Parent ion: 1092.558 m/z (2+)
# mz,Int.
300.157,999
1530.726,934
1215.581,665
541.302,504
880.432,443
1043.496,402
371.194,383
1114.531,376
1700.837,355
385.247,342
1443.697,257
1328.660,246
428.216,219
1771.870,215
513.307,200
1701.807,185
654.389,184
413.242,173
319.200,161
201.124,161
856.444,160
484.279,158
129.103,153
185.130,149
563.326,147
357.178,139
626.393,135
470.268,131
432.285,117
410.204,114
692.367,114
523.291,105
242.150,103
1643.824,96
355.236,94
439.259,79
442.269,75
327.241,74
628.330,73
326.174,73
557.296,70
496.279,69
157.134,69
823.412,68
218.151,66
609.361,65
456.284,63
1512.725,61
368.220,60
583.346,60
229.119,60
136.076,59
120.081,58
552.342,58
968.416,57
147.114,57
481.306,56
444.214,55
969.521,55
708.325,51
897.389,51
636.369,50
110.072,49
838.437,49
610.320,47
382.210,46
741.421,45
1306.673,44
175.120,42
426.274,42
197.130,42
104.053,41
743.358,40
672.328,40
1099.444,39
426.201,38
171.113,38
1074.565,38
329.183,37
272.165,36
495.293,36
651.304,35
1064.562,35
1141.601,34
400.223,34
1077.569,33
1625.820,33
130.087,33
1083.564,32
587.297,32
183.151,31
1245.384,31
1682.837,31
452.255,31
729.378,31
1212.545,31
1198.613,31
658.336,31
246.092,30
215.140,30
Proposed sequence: LADIAGISDITAYGMEMLTAK
Match confidence: 99%
Formula: C95H158N22O32S2
Monoisotopic mass: 2183.0854 Da
Backbone bonds with an ion: 19 of 20
Source protein: inorganic diphosphatase (ppaC, Q6M0Q0)
Residues the ladder does not order: L1-A2
Peak annotations: 104.05: immonium M, 129.10: y(1)-H2O, 130.09: y(1)-NH3, 136.08: immonium Y, 147.11: y(1), 157.13: a(2), 171.11: internal-GI, 185.13: b(2), 197.13: internal-IT-H2O, 201.12: y(2)-NH3, 215.14: internal-IT, 218.15: y(2), 229.12: internal-DI, 242.15: internal-IAG, 272.17: a(3), 300.16: b(3), 319.20: y(3), 329.18: internal-AGIS, 355.24: internal-IAGI, 357.18: internal-DIAG, 371.19: internal-ADIA, 385.25: a(4), 413.24: b(4), 432.29: y(4), 456.28: a(5), 484.28: b(5), 513.31: a(6), 523.29: b(6)-H2O, 541.30: b(6), 563.33: y(5), 626.39: a(7), 636.37: b(7)-H2O, 654.39: b(7), 692.37: y(6), 741.42: b(8), 823.41: y(7), 838.44: b(9)-H2O, 856.44: b(9), 880.43: y(8), 1043.50: y(9), 1114.53: y(10), 1215.58: y(11), 1328.66: y(12), 1443.70: y(13), 1512.73: y(14)-H2O, 1530.73: y(14), 1643.82: y(15), 1682.84: y(16)-H2O, 1700.84: y(16), 1771.87: y(17)

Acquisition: Organisms in this study: Nitratidesulfovibrio vulgaris str. Hildenborough and Methanococcus maripaludis S2. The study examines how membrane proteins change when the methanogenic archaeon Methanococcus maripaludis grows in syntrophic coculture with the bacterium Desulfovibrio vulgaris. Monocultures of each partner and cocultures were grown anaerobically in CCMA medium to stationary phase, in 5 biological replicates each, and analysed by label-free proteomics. Sample conditions: material: whole cells; medium: CCMA medium, anaerobic, 37 °C; time: stationary phase. Enzymatic digestion was performed using trypsin. For these measurements the instrument was Orbitrap Exploris 480 and fragmentation was done by HCD.